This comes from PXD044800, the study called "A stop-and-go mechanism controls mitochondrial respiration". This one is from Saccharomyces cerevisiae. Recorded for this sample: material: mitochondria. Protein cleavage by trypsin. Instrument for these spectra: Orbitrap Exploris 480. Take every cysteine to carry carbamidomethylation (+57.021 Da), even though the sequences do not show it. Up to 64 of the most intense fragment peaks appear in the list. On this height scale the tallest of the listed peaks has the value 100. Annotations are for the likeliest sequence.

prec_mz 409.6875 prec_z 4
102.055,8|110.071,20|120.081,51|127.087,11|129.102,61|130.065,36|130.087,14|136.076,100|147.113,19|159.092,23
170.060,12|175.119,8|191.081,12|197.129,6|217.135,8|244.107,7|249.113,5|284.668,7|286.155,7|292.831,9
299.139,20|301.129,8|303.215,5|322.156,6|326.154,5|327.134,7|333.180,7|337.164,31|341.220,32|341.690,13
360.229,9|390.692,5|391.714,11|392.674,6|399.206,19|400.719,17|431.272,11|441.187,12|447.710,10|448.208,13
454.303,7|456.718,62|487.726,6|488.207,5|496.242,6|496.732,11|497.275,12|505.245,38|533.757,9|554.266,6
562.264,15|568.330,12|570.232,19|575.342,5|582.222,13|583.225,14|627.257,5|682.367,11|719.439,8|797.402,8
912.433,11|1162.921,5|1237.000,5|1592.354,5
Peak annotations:
147.11 → y1
303.22 → y2
431.27 → y3
568.33 → y4
284.67 → y4++
682.37 → y5
341.69 → y5++
797.40 → y6
399.21 → y6++
912.43 → y7
456.72 → y7++
505.25 → y8++
337.16 → y8+++
533.76 → y9++
562.26 → y10++
327.13 → b2
570.23 → b4
627.26 → b5
129.10 → y1-H2O
130.09 → y1-NH3
333.18 → y5-NH3++
390.69 → y6-NH3++
447.71 → y7-H2O++
448.21 → y7-NH3++
496.24 → y8-H2O++
496.73 → y8-NH3++
299.14 → a2
244.11 → WG internal
301.13 → WGG internal
110.07 → H immonium
136.08 → Y immonium
159.09 → W immonium
Proposed sequence: YYWGGPDDNHQRK
Assignment confidence: 0.99
Molecular formula: C73H98N22O22; Bonds covered: 11 of 12; Taxon: Saccharomyces cerevisiae; Residues whose order the peaks leave open: none